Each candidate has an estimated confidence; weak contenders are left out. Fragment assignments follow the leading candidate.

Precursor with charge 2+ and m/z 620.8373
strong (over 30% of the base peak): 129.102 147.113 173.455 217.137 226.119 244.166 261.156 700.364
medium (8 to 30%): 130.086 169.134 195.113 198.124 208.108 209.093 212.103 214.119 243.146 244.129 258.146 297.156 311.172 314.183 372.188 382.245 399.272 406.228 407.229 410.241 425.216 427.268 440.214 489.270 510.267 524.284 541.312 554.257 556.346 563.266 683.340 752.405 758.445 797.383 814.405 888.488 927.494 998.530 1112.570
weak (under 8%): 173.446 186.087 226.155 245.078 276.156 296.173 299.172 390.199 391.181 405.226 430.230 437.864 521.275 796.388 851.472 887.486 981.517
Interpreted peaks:
y1: 147.113
y2: 261.156
y3: 390.199
y4: 489.270
y6: 700.364
y7: 814.405
y8: 927.494
y9: 998.530
y10: 1112.570
b2: 243.146
b3: 314.183
b4: 427.268
b5: 541.312
b7: 752.405
b8: 851.472
y1-H2O: 129.102
y1-NH3: 130.086
y2-NH3: 244.129
y3-H2O: 372.188
y6-NH3: 683.340
y7-H2O: 796.388
y7-NH3: 797.383
b2-NH3: 226.119
b3-H2O: 296.173
b3-NH3: 297.156
b4-NH3: 410.241
b5-NH3: 524.284
b6-NH3^2+: 311.172
a4: 399.272
internal NA: 186.087
internal NP: 212.103
internal NV: 214.119
internal NAI: 299.172
internal NPNV: 425.216
internal PNVE: 440.214
internal PNVEN: 554.257
Top candidate: KNAINPNVENK, 99%
Modified residues: none
Molecular formula: C52H89N17O18
Theoretical neutral mass: 1239.6571 Da
Bonds covered: 9 of 10
Protein match: Phosphoglucomutase/phosphomannomutase, alpha/beta/alpha domain II (pgm, D5RAG9)
Location: 235-245
Species: Fusobacterium nucleatum
Order not shown by the fragments: P6-N7

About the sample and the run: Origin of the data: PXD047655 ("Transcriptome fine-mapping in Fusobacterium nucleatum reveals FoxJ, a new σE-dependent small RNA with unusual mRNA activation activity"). The sample under study is from Fusobacterium nucleatum subsp. nucleatum ATCC 23726. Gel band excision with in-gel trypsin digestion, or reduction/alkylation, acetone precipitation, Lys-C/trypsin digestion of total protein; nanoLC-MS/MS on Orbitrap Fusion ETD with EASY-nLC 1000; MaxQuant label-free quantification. Experimental condition: strain: ATCC 23726; material: cells; genome: NZ_CP028109.1. The enzyme used for digestion was trypsin. Instrument: Orbitrap Fusion; fragmentation: HCD.